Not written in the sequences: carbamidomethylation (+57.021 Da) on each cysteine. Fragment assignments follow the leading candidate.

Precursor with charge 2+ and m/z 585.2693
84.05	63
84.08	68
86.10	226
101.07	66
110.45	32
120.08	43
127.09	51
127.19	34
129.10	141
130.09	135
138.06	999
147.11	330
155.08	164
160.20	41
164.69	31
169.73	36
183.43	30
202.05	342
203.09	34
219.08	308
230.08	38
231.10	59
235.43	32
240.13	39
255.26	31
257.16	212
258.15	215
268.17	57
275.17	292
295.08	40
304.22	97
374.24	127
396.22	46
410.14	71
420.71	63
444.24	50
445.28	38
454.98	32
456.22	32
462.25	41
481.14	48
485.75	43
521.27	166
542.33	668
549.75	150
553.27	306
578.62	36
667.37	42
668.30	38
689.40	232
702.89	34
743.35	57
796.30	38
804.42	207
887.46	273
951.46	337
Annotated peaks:
147.11 → y1+ +K
275.17 → y2+ +Q
374.24 → y3+ +V
445.28 → y4+ +A
542.33 → y5+ +P
689.40 → y6+ +F
804.42 → y7+ +D
951.46 → y8+ +M(ox)
549.75 → y9++ +M(ox)
219.08 → b2+ +AM(ox)
481.14 → b4+ +M(ox)D
796.30 → b7+ +FPA
129.10 → y1-H2O+
130.09 → y1-NH3+
257.16 → y2-H2O+
258.15 → y2-NH3+
887.46 → y8-CH4SO+
155.08 → b2-CH4SO+
553.27 → precursor-CH4SO++
268.17 → PAV internal
295.08 → M(ox)M(ox) internal
396.22 → PAVQ internal
410.14 → M(ox)DF internal
84.05 → immonium Q-NH3
84.08 → immonium K-NH3
101.07 → immonium Q
120.08 → immonium F
Peptide call: AM(ox)M(ox)DFPAVQK 99%
Modified residues: oxidation on M2 and oxidation on M3
Chemical formula: C50H80N12O16S2
Monoisotopic mass: 1168.5257 Da
Mass error: -1.4 ppm
Backbone bonds with an ion: 9 of 9
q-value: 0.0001
Source protein: Slr0244 protein (slr0244, P72700)
Position in protein: 21-30
Protein's organism: Synechocystis sp.
Measured neutral mass: 1168.524 Da
Residues whose order the peaks leave open: none

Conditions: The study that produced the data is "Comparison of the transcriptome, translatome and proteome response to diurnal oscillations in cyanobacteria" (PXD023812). Derived from Synechocystis sp. PCC 6803 substr. GT-I. Experimental condition: strain: PCC 6803 substrain GT-I; material: cells; medium: BG-11; setting: turbidostat photobioreactor, artificial day-night light regime, 7% CO2. The protease here was trypsin. The spectra come from Q Exactive HF, and fragmentation was by HCD.